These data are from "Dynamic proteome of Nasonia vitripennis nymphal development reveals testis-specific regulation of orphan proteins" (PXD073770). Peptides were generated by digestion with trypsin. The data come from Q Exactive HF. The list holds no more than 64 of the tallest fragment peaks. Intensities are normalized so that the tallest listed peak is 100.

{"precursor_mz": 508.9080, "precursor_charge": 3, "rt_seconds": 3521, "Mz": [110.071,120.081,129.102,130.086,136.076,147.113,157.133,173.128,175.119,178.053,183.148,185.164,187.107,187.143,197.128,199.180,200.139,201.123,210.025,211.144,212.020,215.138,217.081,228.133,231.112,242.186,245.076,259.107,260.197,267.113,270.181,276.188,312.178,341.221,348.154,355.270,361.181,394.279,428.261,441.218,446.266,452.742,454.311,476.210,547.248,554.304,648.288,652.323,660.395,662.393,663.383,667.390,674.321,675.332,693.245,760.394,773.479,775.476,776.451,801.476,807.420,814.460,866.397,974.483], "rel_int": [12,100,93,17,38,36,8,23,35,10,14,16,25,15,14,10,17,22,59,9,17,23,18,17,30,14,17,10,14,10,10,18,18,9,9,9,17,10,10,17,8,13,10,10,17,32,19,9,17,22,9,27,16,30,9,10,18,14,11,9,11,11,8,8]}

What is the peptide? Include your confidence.
QFGAM[Oxidation]C[Carbamidomethyl]FLLEHR [almost certain]

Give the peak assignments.
mz,ion
110.071,imm(H)
120.081,imm(F)
175.119,y1
259.107,b2-NH3
312.178,y2
441.218,y3
554.304,y4
667.390,y5
693.245,b6-H2O
814.460,y6
974.483,y7
Another precursor seems to contribute: ITPSYVAFTADGER, charge 3, m/z 509.59; its peaks: b2 215.138, y3 361.181, y4 476.210, y5 547.248, y8 866.397